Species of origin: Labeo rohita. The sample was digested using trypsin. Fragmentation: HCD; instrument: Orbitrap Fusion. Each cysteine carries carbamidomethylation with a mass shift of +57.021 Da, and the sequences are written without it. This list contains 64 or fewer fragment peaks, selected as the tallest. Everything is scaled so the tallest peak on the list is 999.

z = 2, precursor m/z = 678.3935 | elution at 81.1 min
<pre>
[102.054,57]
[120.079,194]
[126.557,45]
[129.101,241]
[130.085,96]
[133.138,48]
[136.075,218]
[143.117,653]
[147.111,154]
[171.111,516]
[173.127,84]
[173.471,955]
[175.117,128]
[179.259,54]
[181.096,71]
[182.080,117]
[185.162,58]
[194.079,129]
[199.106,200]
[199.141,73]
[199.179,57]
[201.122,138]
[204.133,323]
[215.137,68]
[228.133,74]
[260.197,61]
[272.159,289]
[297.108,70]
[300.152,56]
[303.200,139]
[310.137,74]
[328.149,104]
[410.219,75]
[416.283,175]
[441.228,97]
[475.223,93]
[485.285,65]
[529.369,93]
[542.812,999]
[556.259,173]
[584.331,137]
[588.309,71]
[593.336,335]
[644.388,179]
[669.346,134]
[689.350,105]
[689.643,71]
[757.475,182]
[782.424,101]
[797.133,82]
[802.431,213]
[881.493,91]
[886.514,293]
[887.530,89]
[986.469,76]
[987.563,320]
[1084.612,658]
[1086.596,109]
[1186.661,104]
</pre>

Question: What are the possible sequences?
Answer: GITPTEIDILVGK
Probability correct: 0.99

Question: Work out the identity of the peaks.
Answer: y10++ at 542.812, y10 at 1084.612, a2 at 143.117, b2 at 171.111, y11++ at 593.336, y2 at 204.133, y9 at 987.563, y8 at 886.514, b3 at 272.159, y1-H2O at 129.101, int TP at 199.106, y7 at 757.475, y6 at 644.388, y4 at 416.283, int PTEID at 556.259, y1 at 147.111, y3 at 303.200, y11-H2O++ at 584.331, int PTE at 328.149, int PTEI at 441.228, y1-NH3 at 130.085, y5 at 529.369, int PTE-H2O at 310.137, int TP-H2O at 181.096, int IT at 215.137, y9-H2O++ at 485.285, imm(E) at 102.054, int TPT at 300.152

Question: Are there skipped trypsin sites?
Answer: Zero missed sites.